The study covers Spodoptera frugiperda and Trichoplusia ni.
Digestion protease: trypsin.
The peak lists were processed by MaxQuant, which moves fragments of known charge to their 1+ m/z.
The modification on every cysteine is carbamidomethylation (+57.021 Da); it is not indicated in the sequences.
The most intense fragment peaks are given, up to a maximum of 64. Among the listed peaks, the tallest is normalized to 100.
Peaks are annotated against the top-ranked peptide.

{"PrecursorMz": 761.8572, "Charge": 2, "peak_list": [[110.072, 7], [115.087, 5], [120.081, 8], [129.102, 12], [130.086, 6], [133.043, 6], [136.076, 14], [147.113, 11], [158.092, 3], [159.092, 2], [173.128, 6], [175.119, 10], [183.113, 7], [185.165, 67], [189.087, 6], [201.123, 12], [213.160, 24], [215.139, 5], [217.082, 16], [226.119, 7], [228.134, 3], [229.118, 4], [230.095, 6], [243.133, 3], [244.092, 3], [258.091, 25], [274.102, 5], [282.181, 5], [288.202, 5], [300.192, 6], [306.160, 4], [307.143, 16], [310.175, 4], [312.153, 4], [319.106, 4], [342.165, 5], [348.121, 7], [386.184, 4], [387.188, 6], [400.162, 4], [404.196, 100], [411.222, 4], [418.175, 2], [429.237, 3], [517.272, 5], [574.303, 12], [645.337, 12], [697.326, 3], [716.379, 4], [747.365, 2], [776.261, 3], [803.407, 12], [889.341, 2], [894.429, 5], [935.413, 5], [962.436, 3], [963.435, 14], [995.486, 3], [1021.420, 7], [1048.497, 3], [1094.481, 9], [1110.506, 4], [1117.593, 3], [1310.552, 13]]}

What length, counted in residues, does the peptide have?
Number of residues: 14.

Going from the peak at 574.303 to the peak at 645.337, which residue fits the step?
The interval measures 71.034 and matches alanine (A), residue mass 71.037.

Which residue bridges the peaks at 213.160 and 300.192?
The distance between the peaks is 87.032, which fits the residue mass of serine (S), 87.032.

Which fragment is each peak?
* 147.113 = y1
* 307.143 = y2
* 404.196 = y3
* 574.303 = y5
* 645.337 = y6
* 716.379 = y7
* 803.407 = y8
* 963.435 = y9
* 1094.481 = y10
* 1310.552 = y12
* 213.160 = b2
* 300.192 = b3
* 429.237 = b4
* 129.102 = y1-H2O
* 130.086 = y1-NH3
* 386.184 = y3-H2O
* 282.181 = b3-H2O
* 411.222 = b4-H2O
* 185.165 = a2
* 173.128 = int. IS-CO
* 183.113 = int. IS-H2O
* 189.087 = int. SE-CO
* 201.123 = int. IS
* 217.082 = int. SE
* 230.095 = int. PC-CO
* 258.091 = int. PC
* 319.106 = int. CSA
* 348.121 = int. SEM
* 133.043 = immonium C(cam)

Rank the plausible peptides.
VISEMCSAAGLPCK
ID confidence: high, 99%

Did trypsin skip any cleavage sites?
None present.

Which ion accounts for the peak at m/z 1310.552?
m/z 1310.552 = y12; the last 12 residues (SEMCSAAGLPCK), charge 1+.

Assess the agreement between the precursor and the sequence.
The mass error is +0.6 ppm, as the calculated m/z is 761.8568.

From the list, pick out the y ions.
y1, y2, y3, y5, y6, y7, y8, y9, y10 and y12.